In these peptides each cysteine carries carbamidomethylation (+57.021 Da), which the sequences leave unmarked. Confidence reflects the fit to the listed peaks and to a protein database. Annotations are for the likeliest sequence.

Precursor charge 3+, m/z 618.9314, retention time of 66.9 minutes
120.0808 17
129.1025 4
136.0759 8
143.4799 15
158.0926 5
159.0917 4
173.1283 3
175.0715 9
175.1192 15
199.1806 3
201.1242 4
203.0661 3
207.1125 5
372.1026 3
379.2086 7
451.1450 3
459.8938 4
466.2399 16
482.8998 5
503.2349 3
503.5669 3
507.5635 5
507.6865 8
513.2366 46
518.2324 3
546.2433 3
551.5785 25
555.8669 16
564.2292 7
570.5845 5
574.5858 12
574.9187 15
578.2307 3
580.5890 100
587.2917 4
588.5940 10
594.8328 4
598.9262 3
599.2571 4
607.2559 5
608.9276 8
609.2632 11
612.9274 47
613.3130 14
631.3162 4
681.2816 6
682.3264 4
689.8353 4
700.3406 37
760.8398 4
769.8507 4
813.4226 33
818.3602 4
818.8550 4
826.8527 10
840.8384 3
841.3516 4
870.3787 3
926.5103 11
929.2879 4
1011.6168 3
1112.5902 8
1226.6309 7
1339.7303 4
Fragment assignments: y1 +R at 175.1192, y3 +GF at 379.2086, y4 +S at 466.2399, y5 +F at 613.3130, y6 +S at 700.3406, y7 +L at 813.4226, y8 +L at 926.5103, y9 +W at 1112.5902, y10 +N at 1226.6309, y13(3+) +D[+37.9469]CL at 551.5785, y14(2+) +S at 870.3787, y14(3+) at 580.5890, b2 +DS at 203.0661, y1-NH3 at 158.0926, y6-H2O at 682.3264, a2 at 175.0715, precursor-H2O(3+) at 612.9274, imm. F at 120.0808, imm. W at 159.0917
Ranked matches:
* DSDCLNWLLSFSGFR with a calcium ion in place of two protons (+37.947 Da) (unlocalised) | 90%
Observed mass: 1853.772 Da

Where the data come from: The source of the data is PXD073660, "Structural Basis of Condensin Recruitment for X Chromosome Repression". Species: Caenorhabditis elegans. Sample details: treatment: BS3 cross-linking; dose: 0.5 mM BS3; extract: in-gel trypsin digest of cross-linked bands. The digest was prepared with trypsin. MS used: Orbitrap Ascend.